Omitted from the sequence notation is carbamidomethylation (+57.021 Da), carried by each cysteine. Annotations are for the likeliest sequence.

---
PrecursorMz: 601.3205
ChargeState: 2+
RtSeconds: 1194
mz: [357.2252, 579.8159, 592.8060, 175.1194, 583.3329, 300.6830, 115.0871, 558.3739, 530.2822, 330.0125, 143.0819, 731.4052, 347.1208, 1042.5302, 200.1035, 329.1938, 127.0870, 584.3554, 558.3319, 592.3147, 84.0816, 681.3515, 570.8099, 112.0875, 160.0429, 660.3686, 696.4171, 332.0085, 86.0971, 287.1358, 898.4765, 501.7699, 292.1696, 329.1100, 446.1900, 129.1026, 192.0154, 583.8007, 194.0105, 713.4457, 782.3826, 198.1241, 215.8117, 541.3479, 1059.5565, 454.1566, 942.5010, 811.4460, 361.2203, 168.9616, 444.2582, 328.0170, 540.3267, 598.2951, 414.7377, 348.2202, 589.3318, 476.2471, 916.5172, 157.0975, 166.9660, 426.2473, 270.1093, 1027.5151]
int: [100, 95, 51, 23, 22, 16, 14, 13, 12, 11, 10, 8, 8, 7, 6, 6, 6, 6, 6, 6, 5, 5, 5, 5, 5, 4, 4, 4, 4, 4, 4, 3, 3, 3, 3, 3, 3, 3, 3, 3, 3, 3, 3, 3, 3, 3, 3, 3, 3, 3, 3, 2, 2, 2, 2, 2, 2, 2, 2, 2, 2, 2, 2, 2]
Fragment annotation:
- immonium L/I, 86.10
- immonium R-17, 112.09
- a1, 115.09
- b1, 143.08
- y1, 175.12
- b2, 200.10
- b3, 287.14
- y5-17^2+, 292.17
- y5^2+, 300.68
- int(ATR), 329.19
- int(GSSD), 347.12
- y6-18^2+, 348.22
- y6^2+, 357.23
- y7^2+, 414.74
- int(PATR), 426.25
- y9^2+, 501.77
- y10^2+, 530.28
- y5-17, 583.33
- precursor-18^2+, 592.31
- precursor-17^2+, 592.81
- y6-17, 696.42
- y6, 713.45
- y7-17, 811.45
- y8-17, 898.48
- b10, 1027.52
- y10-17, 1042.53
- y10, 1059.56
Ranked matches:
1) (carb)-VGSSDLPATRR, probability 90%
PTMs: carbamylation on the N-terminus; Precursor mass error: +4.4 ppm; Bonds covered: 7 of 10; From protein: DUF3386 family protein (NITINOP_3026, A0A0S4KXS5); Protein positions: 192-202; Taxon: Candidatus Nitrospira; Order taken from the database: P7-R10

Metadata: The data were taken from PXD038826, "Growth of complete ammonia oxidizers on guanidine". The origin of the sample is Candidatus Nitrospira inopinata. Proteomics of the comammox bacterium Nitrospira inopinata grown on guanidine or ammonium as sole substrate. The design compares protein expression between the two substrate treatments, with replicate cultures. Proteins were digested with trypsin. Note that the data were acquired on Q Exactive HF with HCD fragmentation.